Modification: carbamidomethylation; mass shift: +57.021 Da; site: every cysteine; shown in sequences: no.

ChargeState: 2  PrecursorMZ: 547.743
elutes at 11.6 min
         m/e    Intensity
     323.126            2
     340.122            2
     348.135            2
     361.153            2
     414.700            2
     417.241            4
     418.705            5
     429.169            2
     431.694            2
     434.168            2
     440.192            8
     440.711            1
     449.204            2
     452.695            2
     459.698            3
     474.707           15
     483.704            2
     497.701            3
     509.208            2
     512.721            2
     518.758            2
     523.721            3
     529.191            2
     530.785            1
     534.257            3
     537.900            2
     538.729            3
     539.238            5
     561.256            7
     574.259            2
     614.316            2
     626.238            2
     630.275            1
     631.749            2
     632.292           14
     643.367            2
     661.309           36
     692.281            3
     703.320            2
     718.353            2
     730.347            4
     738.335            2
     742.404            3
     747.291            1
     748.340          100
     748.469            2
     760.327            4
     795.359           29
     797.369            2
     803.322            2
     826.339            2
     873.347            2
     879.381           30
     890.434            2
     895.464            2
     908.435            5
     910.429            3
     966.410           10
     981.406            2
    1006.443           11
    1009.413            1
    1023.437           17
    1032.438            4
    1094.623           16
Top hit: AGSMSDEELR 99%
Modified residues: none | Chemical formula: C42H71N13O19S | Explained intensity: 55% | Residues whose order the peaks leave open: D6-E7, E8-R10
Labelled peaks: 417.241 is y3 | 434.168 is b5 | 440.192 is y7^2 | 474.707 is y8-H2O^2 | 483.704 is y8^2 | 538.729 is p-H2O^2 | 661.309 is y5 | 748.340 is y6 | 879.381 is y7 | 966.410 is y8 | 1023.437 is y9

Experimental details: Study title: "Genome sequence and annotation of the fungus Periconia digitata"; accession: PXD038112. In terms of species, the sample is from Periconia digitata. The sample: strain: Y3 (CNCM I-4278); material: mycelium. Digestion protease: trypsin. MS/MS acquired on timsTOF Pro.